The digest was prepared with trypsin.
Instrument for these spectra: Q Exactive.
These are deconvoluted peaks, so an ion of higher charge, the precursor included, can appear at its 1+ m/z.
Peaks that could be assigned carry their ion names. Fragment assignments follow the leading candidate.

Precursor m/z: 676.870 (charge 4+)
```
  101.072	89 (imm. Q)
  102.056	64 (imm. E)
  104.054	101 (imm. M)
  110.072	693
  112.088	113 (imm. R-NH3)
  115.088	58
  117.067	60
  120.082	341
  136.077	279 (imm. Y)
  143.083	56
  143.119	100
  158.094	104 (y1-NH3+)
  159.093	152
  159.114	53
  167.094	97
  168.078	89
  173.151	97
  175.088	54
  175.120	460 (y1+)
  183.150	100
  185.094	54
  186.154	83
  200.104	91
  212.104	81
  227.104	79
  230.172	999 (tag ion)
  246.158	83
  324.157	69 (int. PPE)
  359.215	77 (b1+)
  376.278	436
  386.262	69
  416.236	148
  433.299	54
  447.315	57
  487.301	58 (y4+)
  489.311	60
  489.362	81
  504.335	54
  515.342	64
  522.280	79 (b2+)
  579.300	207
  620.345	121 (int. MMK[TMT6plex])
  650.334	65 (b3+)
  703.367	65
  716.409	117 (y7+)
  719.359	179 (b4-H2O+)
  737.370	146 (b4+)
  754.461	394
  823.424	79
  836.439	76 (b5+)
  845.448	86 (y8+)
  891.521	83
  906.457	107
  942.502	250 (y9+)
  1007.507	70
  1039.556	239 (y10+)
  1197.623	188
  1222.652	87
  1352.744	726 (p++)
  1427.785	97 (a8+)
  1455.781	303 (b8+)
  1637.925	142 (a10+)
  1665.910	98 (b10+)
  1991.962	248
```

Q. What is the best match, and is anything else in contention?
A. [TMT6plex]-EYQSVMMK[TMT6plex]PLPPEASAALQR (99%)